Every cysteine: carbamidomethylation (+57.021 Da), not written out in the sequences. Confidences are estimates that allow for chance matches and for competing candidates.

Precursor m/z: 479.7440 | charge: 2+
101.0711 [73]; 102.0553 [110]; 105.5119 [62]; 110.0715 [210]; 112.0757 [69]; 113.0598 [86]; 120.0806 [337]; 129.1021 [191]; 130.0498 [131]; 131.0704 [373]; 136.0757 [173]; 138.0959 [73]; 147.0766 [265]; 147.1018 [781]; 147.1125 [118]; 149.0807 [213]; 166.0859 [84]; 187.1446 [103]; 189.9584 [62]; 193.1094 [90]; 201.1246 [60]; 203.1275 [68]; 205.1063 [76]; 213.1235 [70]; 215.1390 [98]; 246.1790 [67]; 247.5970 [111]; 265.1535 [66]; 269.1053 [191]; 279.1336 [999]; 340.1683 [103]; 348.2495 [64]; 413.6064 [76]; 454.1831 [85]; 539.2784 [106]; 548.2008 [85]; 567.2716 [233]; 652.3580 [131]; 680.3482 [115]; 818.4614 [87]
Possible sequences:
1. HMQGLLPY (95%)
Calculated mass: 957.4742 Da | Intensity explained: 34% | Bond coverage: 4 of 7 | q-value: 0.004 | Measured neutral mass: 957.473 Da | Termini: one end was not made by the enzyme
Interpreted peaks: immonium Q 101.0711; immonium H 110.0715; immonium Y 136.0757; b(2) 269.1053; y(2) 279.1336; b(4) 454.1831; b(5) 567.2716; a(6) 652.3580; b(6) 680.3482

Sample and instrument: Protease: trypsin. The spectra come from Q Exactive HF, and fragmentation was by HCD.